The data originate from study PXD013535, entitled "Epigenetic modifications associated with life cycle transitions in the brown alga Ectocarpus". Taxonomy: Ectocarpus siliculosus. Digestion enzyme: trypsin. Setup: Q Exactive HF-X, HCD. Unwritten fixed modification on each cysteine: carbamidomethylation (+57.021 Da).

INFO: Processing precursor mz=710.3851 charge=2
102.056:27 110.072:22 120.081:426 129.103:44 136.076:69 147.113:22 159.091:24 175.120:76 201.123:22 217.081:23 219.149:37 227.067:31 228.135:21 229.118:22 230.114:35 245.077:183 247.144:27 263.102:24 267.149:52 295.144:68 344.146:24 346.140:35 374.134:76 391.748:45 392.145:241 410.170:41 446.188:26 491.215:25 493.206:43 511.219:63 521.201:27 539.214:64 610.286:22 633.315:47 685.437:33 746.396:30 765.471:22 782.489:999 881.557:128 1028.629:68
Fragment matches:
175.12  y1 +R
685.44  y6
782.49  y7 +P
391.75  y7++
881.56  y8 +V
1028.63  y9 +F
245.08  b2 +ED
392.15  b3 +F
539.21  b4 +F
227.07  b2-H2O
374.13  b3-H2O
521.20  b4-H2O
102.06  a1
217.08  a2
511.22  a4
219.15  int. FV-CO
228.14  int. IN
247.14  int. FV
263.10  int. DF
267.15  int. FF-CO
295.14  int. FF
410.17  int. DFF
120.08  F immonium
Best hit: EDFFVPGINLIR (99%)
Elemental formula: C67H102N16O18
Monoisotopic mass: 1418.7558 Da
Explained intensity: 84%
Cleavages seen: 6 of 11
Species: Ectocarpus siliculosus
Precursor neutral mass: 1418.756 Da
Order not shown by the fragments: E1-D2, G7-I11